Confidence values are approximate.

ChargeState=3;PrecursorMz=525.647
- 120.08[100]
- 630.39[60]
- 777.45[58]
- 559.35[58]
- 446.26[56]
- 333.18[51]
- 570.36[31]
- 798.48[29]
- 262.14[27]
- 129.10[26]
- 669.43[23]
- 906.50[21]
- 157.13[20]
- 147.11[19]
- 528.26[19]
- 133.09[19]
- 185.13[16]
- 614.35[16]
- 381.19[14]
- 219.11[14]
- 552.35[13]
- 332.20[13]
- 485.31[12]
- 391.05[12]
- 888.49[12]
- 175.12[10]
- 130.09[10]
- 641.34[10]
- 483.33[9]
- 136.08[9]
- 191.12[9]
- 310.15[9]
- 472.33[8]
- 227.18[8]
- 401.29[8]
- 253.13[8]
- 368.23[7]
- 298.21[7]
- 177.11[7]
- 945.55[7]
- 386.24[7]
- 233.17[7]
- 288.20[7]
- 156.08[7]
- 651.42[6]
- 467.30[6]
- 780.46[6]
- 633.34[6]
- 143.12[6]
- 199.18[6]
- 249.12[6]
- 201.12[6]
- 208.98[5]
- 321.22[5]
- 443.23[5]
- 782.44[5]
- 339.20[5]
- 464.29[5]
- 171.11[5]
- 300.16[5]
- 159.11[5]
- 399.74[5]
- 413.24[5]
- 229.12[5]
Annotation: F immonium 120.08, y1-H2O 129.10, y1-NH3 130.09, int. GL-CO 143.12, y1 147.11, a2 157.13, int. GL 171.11, b4-NH3^2 177.11, b2 185.13, int. FA-CO 191.12, int. LL-CO 199.18, int. LS 201.12, int. FA 219.11, int. LL 227.18, int. VE 229.12, b5-H2O^2 233.17, y2 262.14, int. ALL 298.21, int. LAD 300.16, int. FAL 332.20, y3 333.18, int. KGLS 386.24, b8^2 399.74, int. LLAD 413.24, y4 446.26, b5 483.33, b6-H2O 552.35, y5 559.35, b6 570.36, y6 630.39, b7-H2O 651.42, b7 669.43, y7 777.45, b8-H2O 780.46, b8 798.48, y8-H2O 888.49, y8 906.50, b9 945.55
Putative peptide: ALKGLSVEFALLADK
Confidence: 99%
Alternatives: none
Modified residues: none
Explained intensity: 77%
From protein: Sorting nexin-8 (SNX8, Q9Y5X2)
Location: 287-301
Precursor neutral mass: 1573.919 Da
Order not fixed by the main ion series: A1-L2, K3-L5

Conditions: The sample comes from Homo sapiens. Fragmentation was carried out by HCD.